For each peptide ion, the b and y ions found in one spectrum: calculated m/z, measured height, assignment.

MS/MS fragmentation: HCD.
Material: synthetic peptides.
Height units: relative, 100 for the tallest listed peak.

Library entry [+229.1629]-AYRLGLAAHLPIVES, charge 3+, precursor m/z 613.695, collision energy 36
(106.0499 | 2) (y1+)
(235.0925 | 1) (y2+)
(334.1609 | 2) (y3+)
(487.8029 | 2) (b7++)
(523.3214 | 32) (b8++)
(544.2977 | 2) (y5+)
(591.8509 | 100) (b9++)
(648.3929 | 49) (b10++)
(696.9193 | 3) (b11++)
(753.4613 | 3) (b12++)
(1045.6356 | 4) (b8+)

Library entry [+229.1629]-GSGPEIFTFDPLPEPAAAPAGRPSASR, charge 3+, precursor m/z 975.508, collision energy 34
(175.1190 | 2) (y1+)
(374.2237 | 2) (b2+)
(431.2452 | 2) (b3+)
(449.7463 | 1) (y9++)
(517.2729 | 3) (y5+)
(604.8284 | 18) (y13++)
(657.3405 | 7) (b5+)
(717.8760 | 17) (y15++)
(770.4246 | 9) (b6+)
(774.4181 | 1) (y16++)
(822.9445 | 100) (y17++)
(898.4854 | 2) (y9+)
(917.4930 | 6) (b7+)
(1018.5406 | 2) (b8+)
(1165.6091 | 1) (b9+)
(1208.6494 | 4) (y13+)
(1247.6399 | 1) (y24++)
(1280.6360 | 31) (b10+)
(1434.7448 | 2) (y15+)
(1490.7728 | 2) (b12+)
(1644.8816 | 1) (y17+)

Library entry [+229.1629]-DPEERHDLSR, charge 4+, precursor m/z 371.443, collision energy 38
(175.1190 | 28) (y1+)
(262.1510 | 28) (y2+)
(304.8264 | 2) (y7+++)
(314.1641 | 8) (y5++)
(345.1971 | 100) (b1+)
(375.2350 | 29) (y3+)
(392.2146 | 8) (y6++)
(428.7217 | 5) (b5++)
(442.2499 | 11) (b2+)
(456.7359 | 13) (y7++)
(490.2620 | 15) (y4+)
(521.2573 | 14) (y8++)
(554.7646 | 3) (b7++)
(571.2925 | 7) (b3+)
(627.3209 | 8) (y5+)

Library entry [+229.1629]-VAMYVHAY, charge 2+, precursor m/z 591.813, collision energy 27
(182.0812 | 2) (y1+)
(253.1183 | 4) (y2+)
(329.2386 | 2) (b1+)
(390.1772 | 17) (y3+)
(400.2757 | 2) (b2+)
(465.7571 | 100) (b6++)
(489.2456 | 2) (y4+)
(501.2756 | 62) (b7++)
(531.3162 | 5) (b3+)
(694.3796 | 28) (b4+)
(793.4479 | 96) (b5+)
(854.3865 | 2) (y7+)
(930.5069 | 5) (b6+)

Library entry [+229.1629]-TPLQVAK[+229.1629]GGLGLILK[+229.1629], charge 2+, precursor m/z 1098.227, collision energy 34
(331.2179 | 47) (b1+)
(376.2757 | 63) (y1+)
(489.3598 | 30) (y2+)
(541.3547 | 7) (b3+)
(602.4438 | 11) (y3+)
(669.4133 | 17) (b4+)
(714.4893 | 4) (y10++)
(764.0236 | 9) (y11++)
(768.4817 | 18) (b5+)
(772.5494 | 15) (y5+)
(797.5082 | 22) (b12++)
(828.0529 | 9) (y12++)
(839.5188 | 14) (b6+)
(854.0503 | 29) (b13++)
(933.1212 | 100) (y14++)
(942.6549 | 5) (y7+)
(999.6764 | 25) (y8+)
(1196.7767 | 10) (b7+)
(1356.9343 | 9) (y9+)
(1427.9714 | 11) (y10+)
(1527.0398 | 5) (y11+)
(1594.0093 | 7) (b12+)

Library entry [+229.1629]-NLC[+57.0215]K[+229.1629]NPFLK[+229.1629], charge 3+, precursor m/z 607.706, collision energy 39
(344.2131 | 43) (b1+)
(367.2441 | 4) (y4++)
(376.2757 | 63) (y1+)
(457.2972 | 20) (b2+)
(487.7965 | 27) (b4++)
(489.3598 | 47) (y2+)
(544.8180 | 100) (b5++)
(593.3444 | 16) (b6++)
(602.8945 | 10) (y6++)
(617.3278 | 13) (b3+)
(636.4282 | 17) (y3+)
(666.8785 | 36) (b7++)
(682.9099 | 19) (y7++)
(723.4206 | 16) (b8++)
(733.4810 | 73) (y4+)
(739.4519 | 19) (y8++)
(847.5239 | 16) (y5+)
(1088.6287 | 6) (b5+)

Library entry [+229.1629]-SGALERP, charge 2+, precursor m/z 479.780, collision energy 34
(116.0706 | 23) (y1+)
(272.1717 | 29) (y2+)
(317.2022 | 6) (b1+)
(374.2237 | 4) (b2+)
(422.2479 | 100) (b6++)
(445.2608 | 31) (b3+)
(514.2984 | 2) (y4+)
(558.3448 | 44) (b4+)
(585.3355 | 2) (y5+)
(642.3569 | 11) (y6+)
(687.3875 | 45) (b5+)

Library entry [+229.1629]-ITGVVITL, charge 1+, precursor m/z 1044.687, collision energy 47
(233.1496 | 2) (y2+)
(343.2543 | 58) (b1+)
(444.3019 | 49) (b2+)
(501.3234 | 100) (b3+)
(600.3918 | 24) (b4+)
(699.4603 | 3) (b5+)